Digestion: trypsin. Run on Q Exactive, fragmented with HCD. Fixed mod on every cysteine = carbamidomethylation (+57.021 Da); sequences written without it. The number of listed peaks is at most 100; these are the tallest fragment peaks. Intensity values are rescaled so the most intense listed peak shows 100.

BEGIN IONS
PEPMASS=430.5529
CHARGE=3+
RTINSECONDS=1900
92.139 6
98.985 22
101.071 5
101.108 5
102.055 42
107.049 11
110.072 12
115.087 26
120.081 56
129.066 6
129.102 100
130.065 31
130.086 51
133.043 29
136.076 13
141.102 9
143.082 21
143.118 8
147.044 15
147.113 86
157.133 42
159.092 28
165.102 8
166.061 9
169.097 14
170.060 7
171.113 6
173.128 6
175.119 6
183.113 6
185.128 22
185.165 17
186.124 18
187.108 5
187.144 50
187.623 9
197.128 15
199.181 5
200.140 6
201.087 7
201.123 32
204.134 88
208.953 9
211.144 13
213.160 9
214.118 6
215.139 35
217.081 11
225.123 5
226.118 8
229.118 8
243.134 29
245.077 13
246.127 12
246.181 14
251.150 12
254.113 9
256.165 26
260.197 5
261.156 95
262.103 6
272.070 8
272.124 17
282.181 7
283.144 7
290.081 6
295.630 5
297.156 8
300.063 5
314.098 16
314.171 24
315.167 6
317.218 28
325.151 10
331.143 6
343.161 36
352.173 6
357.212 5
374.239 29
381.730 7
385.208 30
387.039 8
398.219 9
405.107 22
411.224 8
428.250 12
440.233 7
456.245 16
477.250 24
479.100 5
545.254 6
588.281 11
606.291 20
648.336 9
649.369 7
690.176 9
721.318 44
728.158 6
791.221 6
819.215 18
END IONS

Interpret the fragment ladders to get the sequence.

Precursor m/z = 430.5529, charge = 3+, neutral mass = 1288.637 Da.

y series | from C-terminus | start H2O + H+ (19.018):
y1 147.113: +128.095 = K
y2 204.134: +57.021 = G
y3 317.218: +113.084 = L/I
y4 477.250: +160.032 = C(+57.02)
y5 606.291: +129.041 = E
y6 721.318: +115.027 = D
Last y ion to MH+: 568.33 = a stretch that the mass alone does not identify

The b-ion series, read from the N-terminus, with a start of 1.007 (one proton):
b2 143.082: +142.075 = perhaps A + A
b3 256.165: +113.083 = L/I
b4 385.208: +129.043 = E
b5 456.245: +71.037 = A

Between the cleavages of b 456.245 and y 721.318, by the precursor mass: 113.09 = L/I

Putting the steps together: [gap 142.075]LEALDECLGK. This is not a full sequence. L = Leu or Ile.

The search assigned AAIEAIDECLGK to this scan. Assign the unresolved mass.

The gap of 142.075 is AA, calculated 142.074.
The whole peptide comes to 1288.633 Da, against 1288.637 measured.

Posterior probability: 0.99
Fragment matches:
129.102  y1-H2O
204.134  y2
147.113  y1
130.086  y1-NH3
721.318  y6
102.055  imm E
385.208  b4
133.043  imm C(cam)
317.218  y3
256.165  b3
115.087  a2
314.171  int(AIE)
477.250  y4
405.107  int(DEC)
143.082  b2
606.291  y5
186.124  y2-H2O
456.245  b5
428.250  a5
588.281  y5-H2O
331.143  int(CLG)
101.108  imm K
187.108  y2-NH3
357.212  a4